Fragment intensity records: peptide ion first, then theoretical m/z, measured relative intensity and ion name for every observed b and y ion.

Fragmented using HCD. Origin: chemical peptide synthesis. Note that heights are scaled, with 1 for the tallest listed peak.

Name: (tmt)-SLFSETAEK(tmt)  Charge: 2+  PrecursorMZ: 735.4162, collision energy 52
(317.2022,1.00) b1, (376.2757,0.18) y1,
(430.2863,0.34) b2, (505.3183,0.05) y2,
(576.3555,0.05) y3, (577.3547,0.16) b3,
(664.3867,0.06) b4, (677.4031,0.01) y4,
(793.4293,0.04) b5

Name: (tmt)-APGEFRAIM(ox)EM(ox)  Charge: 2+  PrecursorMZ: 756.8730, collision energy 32
(166.0532,0.06) y1, (295.0958,0.02) y2,
(301.2073,1.00) b1, (398.2601,0.02) b2,
(442.1312,0.04) y3, (444.2505,0.16) b6++,
(455.2816,0.03) b3, (479.7690,0.03) b7++,
(536.3110,0.08) b8++, (584.3242,0.36) b4,
(606.7730,0.03) y10++, (609.8287,0.04) b9++,
(674.3500,0.17) b10++, (731.3926,0.06) b5,
(887.4937,0.02) b6, (929.4219,0.04) y7,
(958.5308,0.01) b7, (1071.6149,0.03) b8,
(1212.5388,0.24) y10

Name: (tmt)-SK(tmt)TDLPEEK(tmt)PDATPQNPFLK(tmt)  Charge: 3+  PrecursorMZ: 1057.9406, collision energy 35
(376.2757,0.75) y1, (445.7710,0.19) b4++,
(489.3598,0.23) y2, (674.4601,0.08) b2,
(679.8820,0.04) b8++, (733.4810,0.90) y4,
(775.5078,0.04) b3, (847.5239,0.23) y5,
(858.5110,0.38) b9++, (890.5347,1.00) b4,
(907.5325,0.12) y12++, (964.5508,0.90) b11++,
(975.5825,0.08) y6, (1000.0694,0.10) b12++,
(1003.6188,0.29) b5, (1036.5751,0.12) y14++,
(1050.5933,0.25) b13++, (1072.6353,0.62) y7,
(1085.1014,0.15) y15++, (1141.6434,0.15) y16++,
(1173.6830,0.10) y8, (1220.1704,0.12) b16++,
(1229.7142,0.10) b7, (1244.7201,0.29) y9,
(1358.7567,0.21) b8, (1359.7469,0.12) y10,
(1398.7729,0.08) b19++, (1456.7998,0.21) y11,
(1716.0146,0.06) b9, (1928.0944,0.06) b11

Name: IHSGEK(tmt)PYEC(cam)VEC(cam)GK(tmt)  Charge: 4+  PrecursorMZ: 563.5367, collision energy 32
(217.1522,0.02) y2++, (251.1503,0.30) b2,
(297.1676,0.22) y3++, (326.8572,0.03) b7+++,
(338.1823,0.05) b3, (361.6889,0.02) y4++,
(376.2757,0.19) y1, (424.2258,0.04) b9+++,
(433.2972,0.92) y2, (441.2558,0.47) b6++,
(477.5694,0.03) b10+++, (489.7821,0.06) b7++,
(510.5922,0.02) b11+++, (524.2463,0.03) b5,
(571.3138,0.24) b8++, (593.3278,1.00) y3,
(635.8351,0.48) b9++, (685.8177,0.02) y9++,
(715.8504,0.53) b10++, (722.3704,0.52) y4,
(765.3846,0.22) b11++, (821.4388,0.06) y5,
(829.9059,0.12) b12++, (881.5042,0.07) b6

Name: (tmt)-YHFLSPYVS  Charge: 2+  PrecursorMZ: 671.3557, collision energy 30
(205.1183,0.15) y2, (393.2336,0.07) b1,
(395.7261,0.18) b4++, (439.2421,0.71) b5++,
(465.2344,0.31) y4, (487.7685,0.63) b6++,
(530.2924,0.31) b2, (552.2664,0.06) y5,
(569.3002,0.79) b7++, (618.8344,0.12) b8++,
(677.3608,0.34) b3, (790.4449,0.62) b4,
(877.4769,1.00) b5, (1137.5930,0.15) b7

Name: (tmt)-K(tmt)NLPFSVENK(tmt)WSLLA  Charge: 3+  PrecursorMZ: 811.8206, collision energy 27
(316.2231,0.01) y3, (351.2392,0.01) b2++,
(407.7812,0.26) b3++, (456.3076,0.01) b4++,
(529.8418,0.10) b5++, (573.3578,0.14) b6++,
(589.3344,0.03) y5, (622.8920,0.13) b7++,
(687.4133,0.17) b8++, (744.4348,1.00) b9++,
(810.4534,0.03) y12++, (814.5551,0.04) b3,
(923.0637,0.14) b10++, (946.5923,0.03) y6,
(1016.1033,0.04) b11++, (1059.6194,0.07) b12++,
(1060.6353,0.07) y7, (1116.1614,0.06) b13++,
(1189.6779,0.07) y8, (1375.7783,0.03) y10,
(1619.8994,0.04) y12

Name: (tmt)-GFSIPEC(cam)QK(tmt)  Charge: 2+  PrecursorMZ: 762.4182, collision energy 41
(287.1917,0.21) b1, (376.2757,0.23) y1,
(434.2601,0.31) b2, (445.7338,0.03) y5++,
(504.3343,0.08) y2, (521.2921,1.00) b3,
(634.3762,0.38) b4, (664.3650,0.23) y3,
(731.4290,0.01) b5, (793.4075,0.09) y4,
(860.4716,0.08) b6, (890.4603,0.90) y5,
(1003.5444,0.04) y6, (1020.5022,0.03) b7,
(1090.5764,0.06) y7, (1148.5608,0.03) b8,
(1237.6448,0.03) y8

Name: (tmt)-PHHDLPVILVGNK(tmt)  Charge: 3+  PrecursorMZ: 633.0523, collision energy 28
(358.6875,0.16) b4++, (376.2757,0.10) y1,
(415.2296,0.39) b5++, (463.7559,0.32) b6++,
(490.3187,0.19) y2, (513.2901,0.87) b7++,
(534.8525,0.03) y8++, (547.3401,1.00) y3,
(569.8322,0.97) b8++, (626.3742,0.58) b9++,
(646.4086,0.55) y4, (675.9084,0.03) b10++,
(716.3677,0.10) b4, (759.4926,0.23) y5,
(829.4518,0.23) b5, (1025.5730,0.03) b7

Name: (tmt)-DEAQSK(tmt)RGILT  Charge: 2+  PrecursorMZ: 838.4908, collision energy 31
(345.1971,0.20) b1, (458.8107,0.02) y6++,
(474.2397,0.13) b2, (545.2769,0.05) b3,
(559.3562,0.03) y5, (566.3560,0.02) y8++,
(601.8746,0.21) y9++, (637.3669,0.21) b7++,
(665.8776,0.10) b8++, (666.3959,1.00) y10++,
(673.3354,0.07) b4, (722.4196,0.39) b9++,
(778.9617,0.65) b10++, (916.6141,0.02) y6,
(1003.6461,0.05) y7, (1117.6254,0.02) b6,
(1131.7047,0.02) y8, (1202.7418,0.08) y9,
(1331.7844,0.07) y10

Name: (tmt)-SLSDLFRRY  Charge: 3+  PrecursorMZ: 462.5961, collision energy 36
(317.2022,0.18) b1, (338.1823,0.06) y2,
(377.7216,0.70) y5++, (430.2863,0.20) b2,
(435.2350,0.02) y6++, (478.7511,0.02) y7++,
(517.3184,0.13) b3, (524.8030,0.05) b7++,
(535.2931,0.06) y8++, (632.3453,1.00) b4,
(745.4293,0.06) b5, (892.4977,0.02) b6